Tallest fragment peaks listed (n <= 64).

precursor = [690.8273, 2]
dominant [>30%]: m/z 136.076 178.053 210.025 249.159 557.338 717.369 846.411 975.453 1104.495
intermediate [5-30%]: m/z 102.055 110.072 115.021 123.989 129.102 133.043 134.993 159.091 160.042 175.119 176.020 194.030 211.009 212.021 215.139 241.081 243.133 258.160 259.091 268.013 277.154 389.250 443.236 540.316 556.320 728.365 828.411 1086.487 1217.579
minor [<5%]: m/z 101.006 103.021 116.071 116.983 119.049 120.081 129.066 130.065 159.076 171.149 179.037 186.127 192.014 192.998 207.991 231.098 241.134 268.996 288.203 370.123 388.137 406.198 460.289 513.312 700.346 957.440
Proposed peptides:
* YLEEEC[Carbamidomethyl]PATLR | near certain, 99%
Elemental formula: C59H93N15O21S
Theoretical neutral mass: 1379.6391 Da
Cleavages seen: 10 of 10
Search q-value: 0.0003
Measured neutral mass: 1379.640 Da
Order taken from the database: none
Identified fragments:
102.055	immonium E
133.043	immonium C(cam)
136.076	immonium Y
175.119	y1
215.139	int TL
231.098	int EE-CO
241.081	int EE-H2O
243.133	int LE
249.159	a2
259.091	int EE
277.154	b2
288.203	y2
370.123	int EEE-H2O
388.137	int EEE
389.250	y3
406.198	b3
460.289	y4
540.316	y5-NH3
557.338	y5
700.346	y6-NH3
717.369	y6
846.411	y7
957.440	y8-H2O
975.453	y8
1086.487	y9-H2O
1104.495	y9
1217.579	y10

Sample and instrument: This sample is of Homo sapiens origin. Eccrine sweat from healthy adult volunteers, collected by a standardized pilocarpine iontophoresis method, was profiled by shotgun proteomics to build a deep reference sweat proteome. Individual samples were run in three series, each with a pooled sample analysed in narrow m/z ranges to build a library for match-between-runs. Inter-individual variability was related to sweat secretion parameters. Experimental condition: material: eccrine sweat; clinical group: healthy. Protein digestion was performed with trypsin. The mass spectrometer was Q Exactive Plus. Fragment m/z values are singly charged equivalents where a charge could be assigned, and as recorded otherwise.